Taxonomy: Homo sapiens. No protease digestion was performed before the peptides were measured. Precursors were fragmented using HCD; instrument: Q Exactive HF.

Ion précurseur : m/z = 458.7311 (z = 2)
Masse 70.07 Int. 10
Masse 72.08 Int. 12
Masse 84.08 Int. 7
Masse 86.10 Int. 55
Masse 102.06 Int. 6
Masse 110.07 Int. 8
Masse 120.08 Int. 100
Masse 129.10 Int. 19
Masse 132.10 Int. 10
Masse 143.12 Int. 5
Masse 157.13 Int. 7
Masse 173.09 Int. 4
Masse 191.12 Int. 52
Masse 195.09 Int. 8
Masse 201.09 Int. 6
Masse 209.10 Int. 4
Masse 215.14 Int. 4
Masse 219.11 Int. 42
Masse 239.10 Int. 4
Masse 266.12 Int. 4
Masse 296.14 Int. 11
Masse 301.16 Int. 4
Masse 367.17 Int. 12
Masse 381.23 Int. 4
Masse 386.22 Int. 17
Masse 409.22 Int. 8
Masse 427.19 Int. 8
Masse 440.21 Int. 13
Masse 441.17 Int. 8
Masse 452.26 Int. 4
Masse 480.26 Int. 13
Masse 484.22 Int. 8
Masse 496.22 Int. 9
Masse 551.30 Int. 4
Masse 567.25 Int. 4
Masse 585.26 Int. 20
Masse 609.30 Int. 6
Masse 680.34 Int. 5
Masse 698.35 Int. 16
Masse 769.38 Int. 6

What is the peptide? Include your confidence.
FAITGHAEA (prob. 99%)

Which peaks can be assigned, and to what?
427.19 y4, 484.22 y5, 585.26 y6, 769.38 y8, 219.11 b2, 201.09 y2-H2O, 567.25 y6-H2O, 680.34 y7-H2O, 191.12 a2, 195.09 int GH, 209.10 int HA, 215.14 int IT, 266.12 int GHA, 296.14 int TGH, 367.17 int TGHA, 409.22 int ITGH, 86.10 imm(L/I), 102.06 imm(E), 110.07 imm(H), 120.08 imm(F)

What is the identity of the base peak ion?
The identity of the m/z 120.08 peak is imm(F): the immonium ion of phenylalanine.

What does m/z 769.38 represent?
The peak at m/z 769.38 comes from y8, that is, the last 8 residues (AITGHAEA), charge 1+.

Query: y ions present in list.
y4, y5, y6 and y8.